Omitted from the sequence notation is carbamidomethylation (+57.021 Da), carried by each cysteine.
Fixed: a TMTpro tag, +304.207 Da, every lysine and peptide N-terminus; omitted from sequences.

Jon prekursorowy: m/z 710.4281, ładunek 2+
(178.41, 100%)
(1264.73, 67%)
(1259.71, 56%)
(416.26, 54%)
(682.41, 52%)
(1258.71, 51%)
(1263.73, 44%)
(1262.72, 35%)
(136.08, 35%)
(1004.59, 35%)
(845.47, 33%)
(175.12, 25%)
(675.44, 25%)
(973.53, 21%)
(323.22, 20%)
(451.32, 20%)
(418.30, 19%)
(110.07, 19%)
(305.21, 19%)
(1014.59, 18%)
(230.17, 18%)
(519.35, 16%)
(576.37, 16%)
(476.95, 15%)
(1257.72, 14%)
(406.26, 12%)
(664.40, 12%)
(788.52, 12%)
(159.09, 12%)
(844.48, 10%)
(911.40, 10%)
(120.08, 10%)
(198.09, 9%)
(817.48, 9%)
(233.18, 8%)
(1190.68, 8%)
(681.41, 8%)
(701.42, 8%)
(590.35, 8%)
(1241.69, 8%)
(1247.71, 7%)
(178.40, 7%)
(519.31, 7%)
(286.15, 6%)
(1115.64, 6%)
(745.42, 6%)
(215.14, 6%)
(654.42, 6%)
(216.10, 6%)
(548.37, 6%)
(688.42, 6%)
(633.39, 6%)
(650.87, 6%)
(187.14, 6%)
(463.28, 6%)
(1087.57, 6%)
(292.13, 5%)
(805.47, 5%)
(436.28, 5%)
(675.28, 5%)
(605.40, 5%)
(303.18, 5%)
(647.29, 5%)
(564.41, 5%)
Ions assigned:
| m/z | ion |
|---|---|
| 175.12 | y(1) |
| 303.18 | y(2) |
| 416.26 | y(3) |
| 745.42 | y(6) |
| 1014.59 | y(9) |
| 406.26 | b(1) |
| 463.28 | b(2) |
| 576.37 | b(3) |
| 675.44 | b(4) |
| 788.52 | b(5) |
| 1004.59 | b(7) |
| 286.15 | y(2)-17 |
| 548.37 | a(3) |
| 701.42 | prec-18^2 |
| 305.21 | tag ion |
Candidate peptides:
* TGLVLTDIQR (secure, 99%)
Modifications: only the fixed ones; Elemental formula: C56[13C]7H111N15[15N]2O19; Mass error: -0.1 ppm; Intensity explained: 23%; Bonds covered: 8 of 9; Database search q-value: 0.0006; From protein: BUD13 homolog (BUD13, Q9BRD0); Protein positions: 428-437

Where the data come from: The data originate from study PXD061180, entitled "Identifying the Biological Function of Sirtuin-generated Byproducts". Derived from Homo sapiens. Experimental condition: strain: HCT116; material: cell lysate; extract: soluble fraction after 48-58 °C heat gradient; multiplexed treatments: water control, O-acetyl-ADP-ribose, ADP-ribose, nicotinamide, NAD, AMP (1 mM each). Enzyme used for proteolysis: trypsin. Instrument = Orbitrap Fusion Lumos; fragmentation = HCD.